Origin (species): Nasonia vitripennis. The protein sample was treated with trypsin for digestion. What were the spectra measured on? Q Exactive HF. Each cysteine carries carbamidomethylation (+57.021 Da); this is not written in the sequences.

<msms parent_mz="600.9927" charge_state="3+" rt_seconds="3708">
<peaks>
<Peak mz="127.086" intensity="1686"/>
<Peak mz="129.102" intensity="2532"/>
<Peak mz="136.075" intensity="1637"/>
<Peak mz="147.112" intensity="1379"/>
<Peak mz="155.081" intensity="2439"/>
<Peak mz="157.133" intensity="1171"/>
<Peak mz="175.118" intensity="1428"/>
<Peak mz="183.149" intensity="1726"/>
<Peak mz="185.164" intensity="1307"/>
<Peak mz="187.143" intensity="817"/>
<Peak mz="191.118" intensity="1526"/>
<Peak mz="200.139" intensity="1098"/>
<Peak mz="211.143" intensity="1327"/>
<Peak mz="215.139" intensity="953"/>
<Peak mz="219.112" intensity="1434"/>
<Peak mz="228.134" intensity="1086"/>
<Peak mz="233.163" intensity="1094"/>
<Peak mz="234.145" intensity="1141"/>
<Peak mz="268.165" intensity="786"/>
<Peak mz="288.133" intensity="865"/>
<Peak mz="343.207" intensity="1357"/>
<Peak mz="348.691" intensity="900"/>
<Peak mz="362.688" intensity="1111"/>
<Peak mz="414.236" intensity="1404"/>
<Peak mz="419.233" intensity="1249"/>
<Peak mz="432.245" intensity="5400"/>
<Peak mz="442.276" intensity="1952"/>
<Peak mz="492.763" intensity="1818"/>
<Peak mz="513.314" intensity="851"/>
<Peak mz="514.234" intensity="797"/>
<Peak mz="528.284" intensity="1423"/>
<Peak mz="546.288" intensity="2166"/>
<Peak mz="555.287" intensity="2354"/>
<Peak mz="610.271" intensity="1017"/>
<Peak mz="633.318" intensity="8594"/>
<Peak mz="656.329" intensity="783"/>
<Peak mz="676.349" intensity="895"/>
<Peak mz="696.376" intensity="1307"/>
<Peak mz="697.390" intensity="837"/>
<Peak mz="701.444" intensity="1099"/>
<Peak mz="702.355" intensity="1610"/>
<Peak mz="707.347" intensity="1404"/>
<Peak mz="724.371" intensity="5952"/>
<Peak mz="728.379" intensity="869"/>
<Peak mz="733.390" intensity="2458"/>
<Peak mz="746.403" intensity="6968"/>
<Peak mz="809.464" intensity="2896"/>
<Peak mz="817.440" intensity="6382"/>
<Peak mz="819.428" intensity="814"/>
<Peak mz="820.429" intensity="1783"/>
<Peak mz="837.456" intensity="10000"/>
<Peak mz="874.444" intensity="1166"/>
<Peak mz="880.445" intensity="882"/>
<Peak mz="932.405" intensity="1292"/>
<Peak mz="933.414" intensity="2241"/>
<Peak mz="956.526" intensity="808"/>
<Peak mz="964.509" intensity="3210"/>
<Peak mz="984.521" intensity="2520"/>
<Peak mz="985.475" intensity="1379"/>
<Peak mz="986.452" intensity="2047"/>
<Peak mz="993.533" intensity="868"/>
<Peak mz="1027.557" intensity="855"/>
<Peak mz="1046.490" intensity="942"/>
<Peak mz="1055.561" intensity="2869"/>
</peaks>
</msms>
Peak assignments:
mz,ion
147.112,y1 +K
234.145,y2 +S
432.245,y4 +PT
546.288,y5 +N
633.318,y6 +S
746.403,y7 +L
817.440,y8 +A
964.509,y9 +F
514.234,b4
724.371,b6 +PL
362.688,b6(2+)
837.456,b7 +I
419.233,b7(2+)
984.521,b8 +F
492.763,b8(2+)
1055.561,b9 +A
528.284,b9(2+)
129.102,y1-H2O
414.236,y4-H2O
707.347,b6-NH3
820.429,b7-NH3
696.376,a6
809.464,a7
956.526,a8
183.149,internal PL-CO
191.118,internal FA-CO
211.143,internal PL
219.112,internal FA
Best match: NNERPLIFALSNPTSK 0.99
Chemical formula: C79H129N23O25
Precursor error: +1.8 ppm
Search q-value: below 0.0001
Precursor neutral mass: 1799.956 Da
Residues whose order the peaks leave open: N1-R4, P5-L6, P13-T14